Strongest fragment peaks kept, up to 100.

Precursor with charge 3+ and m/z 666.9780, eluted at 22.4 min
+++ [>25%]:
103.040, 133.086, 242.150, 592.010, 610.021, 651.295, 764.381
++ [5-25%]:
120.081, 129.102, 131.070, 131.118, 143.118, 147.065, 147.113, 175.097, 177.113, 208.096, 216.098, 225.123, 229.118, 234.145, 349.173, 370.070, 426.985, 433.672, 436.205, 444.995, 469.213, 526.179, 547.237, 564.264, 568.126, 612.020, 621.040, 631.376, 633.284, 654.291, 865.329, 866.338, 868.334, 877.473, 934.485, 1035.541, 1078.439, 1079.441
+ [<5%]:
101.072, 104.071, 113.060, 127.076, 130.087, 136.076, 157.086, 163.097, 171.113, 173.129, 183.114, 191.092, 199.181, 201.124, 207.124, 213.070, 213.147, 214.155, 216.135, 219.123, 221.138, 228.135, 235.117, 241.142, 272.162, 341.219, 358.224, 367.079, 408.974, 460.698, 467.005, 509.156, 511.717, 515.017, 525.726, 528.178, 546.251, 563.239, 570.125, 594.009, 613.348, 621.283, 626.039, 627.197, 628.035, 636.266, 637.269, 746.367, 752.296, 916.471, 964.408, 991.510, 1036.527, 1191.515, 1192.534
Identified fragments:
m/z 147.113: y1 +K
m/z 234.145: y2 +S
m/z 349.173: y3 +D
m/z 436.205: y4 +S
m/z 564.264: y5 +Q
m/z 651.295: y6 +S
m/z 764.381: y7 +L
m/z 877.473: y8 +L
m/z 934.485: y9 +G
m/z 1035.541: y10 +T
m/z 242.150: b2 +LQ
m/z 341.219: b3 +V
m/z 636.266: b5 +E(fe)L
m/z 865.329: b7 +DN
m/z 964.408: b8 +V
m/z 129.102: y1-H2O
m/z 130.087: y1-NH3
m/z 216.135: y2-H2O
m/z 546.251: y5-H2O
m/z 547.237: y5-NH3
m/z 633.284: y6-H2O
m/z 746.367: y7-H2O
m/z 916.471: y9-H2O
m/z 225.123: b2-NH3
m/z 214.155: a2
m/z 272.162: TGL internal
m/z 101.072: Q immonium
m/z 866.338: b7 iso1
Rank 1: LQVELDNVTGLLSQSDSK + an iron(III) ion in place of three protons (+52.911 Da) (site open)
Confidence in the match: 90%
Runners-up: nothing close
Organism: Homo sapiens

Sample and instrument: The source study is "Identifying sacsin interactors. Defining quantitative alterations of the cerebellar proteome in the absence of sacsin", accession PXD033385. The study covers Homo sapiens and Mus musculus. Experimental condition: strain: SH-SY5Y; material: SH-SY5Y cells differentiated into neurons; genotype: wild type; treatment: anti-sacsin immunoprecipitation; extract: sacsin immunoprecipitation eluate; method: Q Exactive HF. The protease used was trypsin. Tandem mass spectra were obtained by HCD.